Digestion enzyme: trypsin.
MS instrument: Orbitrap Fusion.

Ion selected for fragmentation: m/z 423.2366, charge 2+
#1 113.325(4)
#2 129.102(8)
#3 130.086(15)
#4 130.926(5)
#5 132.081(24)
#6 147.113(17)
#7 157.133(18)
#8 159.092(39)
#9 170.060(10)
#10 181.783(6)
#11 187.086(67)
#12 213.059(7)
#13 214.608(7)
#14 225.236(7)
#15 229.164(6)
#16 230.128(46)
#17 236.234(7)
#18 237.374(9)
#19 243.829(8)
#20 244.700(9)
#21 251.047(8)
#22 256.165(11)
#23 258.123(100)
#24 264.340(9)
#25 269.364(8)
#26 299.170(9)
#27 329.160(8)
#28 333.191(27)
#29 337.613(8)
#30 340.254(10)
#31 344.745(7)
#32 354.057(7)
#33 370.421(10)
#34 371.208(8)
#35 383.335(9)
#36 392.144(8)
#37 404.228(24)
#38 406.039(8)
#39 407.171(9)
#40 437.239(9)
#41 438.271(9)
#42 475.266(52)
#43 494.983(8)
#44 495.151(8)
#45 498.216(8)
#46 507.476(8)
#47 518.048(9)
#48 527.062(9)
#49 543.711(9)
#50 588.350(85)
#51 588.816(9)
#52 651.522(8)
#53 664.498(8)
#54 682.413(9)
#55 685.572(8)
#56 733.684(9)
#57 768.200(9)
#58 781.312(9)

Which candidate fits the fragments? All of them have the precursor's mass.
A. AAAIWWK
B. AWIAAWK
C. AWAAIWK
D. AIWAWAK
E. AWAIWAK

Which one? B, AWIAAWK.

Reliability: very strong
Fragment assignments: 129.102 y1-H2O, 130.086 y1-NH3, 147.113 y1, 159.092 imm W, 230.128 a2, 256.165 internal IAA, 258.123 b2, 329.160 internal AAW, 333.191 y2, 371.208 b3, 404.228 y3, 475.266 y4, 588.350 y5